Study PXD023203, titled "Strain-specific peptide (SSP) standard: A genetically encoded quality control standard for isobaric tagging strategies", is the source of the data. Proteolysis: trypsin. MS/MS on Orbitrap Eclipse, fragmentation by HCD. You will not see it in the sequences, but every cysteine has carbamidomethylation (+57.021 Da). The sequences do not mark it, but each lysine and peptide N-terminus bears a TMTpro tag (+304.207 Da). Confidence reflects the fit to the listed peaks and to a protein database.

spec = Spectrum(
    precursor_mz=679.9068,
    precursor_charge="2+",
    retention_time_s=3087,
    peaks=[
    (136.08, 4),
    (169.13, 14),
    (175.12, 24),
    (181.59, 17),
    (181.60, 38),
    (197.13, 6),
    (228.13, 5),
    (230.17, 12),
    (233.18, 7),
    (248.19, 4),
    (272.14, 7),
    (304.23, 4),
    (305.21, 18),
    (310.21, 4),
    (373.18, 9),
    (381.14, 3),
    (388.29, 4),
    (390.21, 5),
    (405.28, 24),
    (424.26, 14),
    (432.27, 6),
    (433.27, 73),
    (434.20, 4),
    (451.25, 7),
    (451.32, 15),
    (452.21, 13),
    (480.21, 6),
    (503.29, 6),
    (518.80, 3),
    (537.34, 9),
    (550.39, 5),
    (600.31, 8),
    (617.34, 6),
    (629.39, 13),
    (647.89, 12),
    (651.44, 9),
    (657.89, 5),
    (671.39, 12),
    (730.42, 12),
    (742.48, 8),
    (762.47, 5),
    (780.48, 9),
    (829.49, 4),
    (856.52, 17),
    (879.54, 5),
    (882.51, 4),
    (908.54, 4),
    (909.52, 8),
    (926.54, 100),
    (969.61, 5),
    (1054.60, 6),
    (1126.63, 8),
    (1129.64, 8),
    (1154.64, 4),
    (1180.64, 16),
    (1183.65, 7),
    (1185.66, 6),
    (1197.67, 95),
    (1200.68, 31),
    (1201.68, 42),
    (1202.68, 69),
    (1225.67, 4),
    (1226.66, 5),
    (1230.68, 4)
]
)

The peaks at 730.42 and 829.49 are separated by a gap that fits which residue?
Subtraction gives 99.07, which matches the residue mass of valine (V) (99.07).

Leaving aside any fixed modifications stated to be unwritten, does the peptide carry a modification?
Modifications to report: none.

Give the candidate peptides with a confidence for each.
  QPVLNITNR, very strong, 99%

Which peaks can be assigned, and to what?
175.12 y_1
390.21 y_3
503.29 y_4
617.34 y_5
730.42 y_6
829.49 y_7
926.54 y_8
433.27 b_1
629.39 b_3
742.48 b_4
856.52 b_5
969.61 b_6
272.14 y_2-NH3
373.18 y_3-NH3
600.31 y_5-NH3
908.54 y_8-H2O
909.52 y_8-NH3
405.28 a_1
671.39 precursor-NH3^2
310.21 internal PVL
424.26 internal PVLN
537.34 internal PVLNI
305.21 intact tag

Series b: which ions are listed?
b1, b3, b4, b5 and b6.

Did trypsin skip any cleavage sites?
No missed cleavages.